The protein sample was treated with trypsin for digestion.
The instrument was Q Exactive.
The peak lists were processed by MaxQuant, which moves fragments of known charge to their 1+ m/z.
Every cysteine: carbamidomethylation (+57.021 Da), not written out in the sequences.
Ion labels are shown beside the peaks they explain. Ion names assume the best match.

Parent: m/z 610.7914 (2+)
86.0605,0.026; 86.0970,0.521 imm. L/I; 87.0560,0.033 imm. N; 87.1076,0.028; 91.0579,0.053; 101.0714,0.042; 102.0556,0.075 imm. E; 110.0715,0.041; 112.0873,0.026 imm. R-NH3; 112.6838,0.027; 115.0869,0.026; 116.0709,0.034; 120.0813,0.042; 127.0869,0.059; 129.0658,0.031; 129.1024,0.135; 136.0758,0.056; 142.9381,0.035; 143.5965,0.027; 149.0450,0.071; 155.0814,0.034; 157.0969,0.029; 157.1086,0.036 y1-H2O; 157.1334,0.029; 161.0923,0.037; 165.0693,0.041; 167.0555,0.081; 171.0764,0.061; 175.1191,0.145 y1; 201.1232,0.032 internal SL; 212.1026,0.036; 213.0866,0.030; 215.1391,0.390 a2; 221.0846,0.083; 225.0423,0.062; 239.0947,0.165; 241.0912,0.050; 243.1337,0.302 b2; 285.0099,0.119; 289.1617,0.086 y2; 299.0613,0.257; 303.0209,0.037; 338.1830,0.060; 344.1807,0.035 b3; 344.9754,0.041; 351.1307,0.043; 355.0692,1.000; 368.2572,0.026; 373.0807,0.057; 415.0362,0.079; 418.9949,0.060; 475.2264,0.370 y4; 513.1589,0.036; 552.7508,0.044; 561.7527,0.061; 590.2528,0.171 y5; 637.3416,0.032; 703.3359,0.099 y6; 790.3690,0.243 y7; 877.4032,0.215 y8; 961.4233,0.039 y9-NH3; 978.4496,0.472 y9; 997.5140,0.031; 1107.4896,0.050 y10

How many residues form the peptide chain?
The peptide has 11 residues.

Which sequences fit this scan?
IETSSLDGENR
Conf.: 99%

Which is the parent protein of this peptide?
Nidogen-2 (NID2, Q14112, Homo sapiens), residues 1255 to 1265; number of other genes with the same peptide: 2.

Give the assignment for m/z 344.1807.
The ion b3 gives the peak at m/z 344.1807; it corresponds to the first 3 residues (IET), charge 1+.